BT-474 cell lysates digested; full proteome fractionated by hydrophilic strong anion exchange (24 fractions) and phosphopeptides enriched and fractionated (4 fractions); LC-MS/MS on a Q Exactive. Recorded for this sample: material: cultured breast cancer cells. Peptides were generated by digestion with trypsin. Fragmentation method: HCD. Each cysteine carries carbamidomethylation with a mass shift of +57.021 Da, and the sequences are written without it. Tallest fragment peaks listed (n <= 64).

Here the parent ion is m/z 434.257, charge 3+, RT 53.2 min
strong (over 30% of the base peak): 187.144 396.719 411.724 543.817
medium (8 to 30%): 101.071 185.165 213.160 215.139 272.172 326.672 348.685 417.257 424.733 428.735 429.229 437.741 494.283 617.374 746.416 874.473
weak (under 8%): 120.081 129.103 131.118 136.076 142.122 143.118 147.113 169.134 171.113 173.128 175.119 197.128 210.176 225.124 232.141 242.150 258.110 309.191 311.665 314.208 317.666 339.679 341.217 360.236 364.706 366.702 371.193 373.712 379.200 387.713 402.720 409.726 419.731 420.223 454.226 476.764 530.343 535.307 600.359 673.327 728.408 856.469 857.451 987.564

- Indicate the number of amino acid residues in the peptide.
  12 amino acid residues.

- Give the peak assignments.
    187.144 a2
  543.817 y10++
  494.283 y9++
  746.416 y7
  215.139 b2
  429.229 y8-NH3++
  874.473 y8
  185.165 internal IV-CO
  617.374 y6
  437.741 y8++
  417.257 y4
  428.735 y8-H2O++
  101.071 immonium Q
  213.160 internal IV
  242.150 internal LQ
  530.343 y5
  143.118 internal IG-CO
  857.451 y8-NH3
  232.141 y2
  341.217 internal VLQ
  258.110 internal QE
  175.119 y1
  314.208 b3
  987.564 y9
  171.113 internal IG
  360.236 y3
  371.193 internal LQE
  373.712 y7++
  364.706 y7-H2O++
  856.469 y8-H2O
  728.408 y7-H2O
  600.359 y11++
  309.191 y6++
  197.128 b2-H2O

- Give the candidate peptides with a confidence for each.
  TIVLQESIGKGR
Conf.: 0.99

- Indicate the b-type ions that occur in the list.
  b2 and b3.

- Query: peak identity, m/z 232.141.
  The ion y2 accounts for m/z 232.141: the last 2 residues (GR), charge 1+.